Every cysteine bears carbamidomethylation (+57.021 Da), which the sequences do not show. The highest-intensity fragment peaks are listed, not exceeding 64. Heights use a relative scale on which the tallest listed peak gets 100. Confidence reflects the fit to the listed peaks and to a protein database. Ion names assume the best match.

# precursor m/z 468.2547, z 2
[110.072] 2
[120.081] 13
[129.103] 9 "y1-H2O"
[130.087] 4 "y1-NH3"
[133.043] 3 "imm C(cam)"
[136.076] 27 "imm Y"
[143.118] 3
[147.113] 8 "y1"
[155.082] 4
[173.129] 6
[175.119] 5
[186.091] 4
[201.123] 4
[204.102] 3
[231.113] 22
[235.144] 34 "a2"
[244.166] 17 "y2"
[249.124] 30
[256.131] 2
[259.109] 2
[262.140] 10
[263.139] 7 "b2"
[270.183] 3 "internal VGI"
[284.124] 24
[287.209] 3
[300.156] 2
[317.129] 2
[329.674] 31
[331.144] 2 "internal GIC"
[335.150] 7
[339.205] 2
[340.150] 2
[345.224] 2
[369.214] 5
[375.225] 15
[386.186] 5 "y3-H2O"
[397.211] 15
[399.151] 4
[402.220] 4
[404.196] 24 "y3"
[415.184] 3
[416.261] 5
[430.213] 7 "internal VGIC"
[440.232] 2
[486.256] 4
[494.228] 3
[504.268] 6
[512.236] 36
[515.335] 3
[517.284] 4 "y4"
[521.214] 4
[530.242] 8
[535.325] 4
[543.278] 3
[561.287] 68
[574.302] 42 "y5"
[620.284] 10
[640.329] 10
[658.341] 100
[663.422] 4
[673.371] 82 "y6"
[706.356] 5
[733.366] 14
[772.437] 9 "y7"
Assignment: YVVGICPK
Reliability: 0.99
Modified residues: only the fixed ones
Molecular formula: C43H70N10O11S
Calculated mass: 934.4946 Da
Explained intensity: 35%
Cleavages seen: 7 of 7
Protein match: methionine--tRNA ligase (PPAR00522_LOCUS8870, A0A7S0UYL9)
Residues: 182-189
Measured neutral mass: 934.495 Da
Residues the ladder does not order: none

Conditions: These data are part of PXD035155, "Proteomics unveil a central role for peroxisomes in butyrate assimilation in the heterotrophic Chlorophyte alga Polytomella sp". Taxon: Polytomella sp. SAG 198.80. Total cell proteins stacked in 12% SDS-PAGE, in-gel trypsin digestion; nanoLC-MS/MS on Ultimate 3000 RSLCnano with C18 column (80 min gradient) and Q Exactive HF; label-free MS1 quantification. Sample conditions: strain: SAG 198.80; material: cells; medium: HBP medium with butyrate (1 gC/L); time: exponential growth phase. Protease used: trypsin. Instrument | Q Exactive HF.